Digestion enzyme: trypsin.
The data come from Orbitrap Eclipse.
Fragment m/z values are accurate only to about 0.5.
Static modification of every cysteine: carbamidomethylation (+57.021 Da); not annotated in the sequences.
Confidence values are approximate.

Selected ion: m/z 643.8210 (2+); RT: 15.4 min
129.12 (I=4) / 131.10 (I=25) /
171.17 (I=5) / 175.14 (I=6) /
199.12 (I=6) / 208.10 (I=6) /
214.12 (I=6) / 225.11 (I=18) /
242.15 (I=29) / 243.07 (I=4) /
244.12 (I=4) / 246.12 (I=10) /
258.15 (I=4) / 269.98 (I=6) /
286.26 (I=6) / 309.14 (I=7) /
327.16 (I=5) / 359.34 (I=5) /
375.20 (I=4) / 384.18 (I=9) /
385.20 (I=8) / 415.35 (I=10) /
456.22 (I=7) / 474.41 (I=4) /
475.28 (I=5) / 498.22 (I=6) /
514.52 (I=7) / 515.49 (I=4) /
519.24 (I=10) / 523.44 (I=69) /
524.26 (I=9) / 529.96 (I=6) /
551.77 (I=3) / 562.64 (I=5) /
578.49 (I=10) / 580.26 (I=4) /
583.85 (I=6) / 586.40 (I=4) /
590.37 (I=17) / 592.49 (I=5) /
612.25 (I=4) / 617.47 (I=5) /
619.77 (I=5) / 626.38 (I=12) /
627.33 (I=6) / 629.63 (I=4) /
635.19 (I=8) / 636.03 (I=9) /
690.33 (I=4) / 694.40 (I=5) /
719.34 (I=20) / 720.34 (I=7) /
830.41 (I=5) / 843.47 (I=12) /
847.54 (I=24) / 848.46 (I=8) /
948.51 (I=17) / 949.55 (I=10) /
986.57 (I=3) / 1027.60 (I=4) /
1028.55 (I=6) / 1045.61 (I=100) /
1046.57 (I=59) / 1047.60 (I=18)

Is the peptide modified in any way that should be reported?
No.

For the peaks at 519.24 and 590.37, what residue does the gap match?
The residue matching the gap of 71.13 is alanine (A), residue mass 71.04.

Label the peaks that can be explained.
ion	m/z
y1	175.14
y2	246.12
y3	375.20
y5	519.24
y6	590.37
y7	719.34
y8	847.54
y9	948.51
y10	1045.61
y10²⁺	523.44
b2	242.15
y8-NH3	830.41
y10-H2O	1027.60
y10-NH3	1028.55
y11-H2O²⁺	578.49
b2-NH3	225.11
a2	214.12
y8-H2O²⁺ or y4-NH3	415.35
y7 M+1	720.34
y8 M+1	848.46
y9 M+1	949.55
y10 M+1	1046.57

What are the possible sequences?
LQPTQEASGEAR [99%]

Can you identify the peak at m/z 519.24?
Peak at m/z 519.24, assigned y5: the last 5 residues (SGEAR), charge 1+.

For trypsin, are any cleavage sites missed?
No.

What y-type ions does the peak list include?
y1, y2, y3, y5, y6, y7, y8, y9 and y10.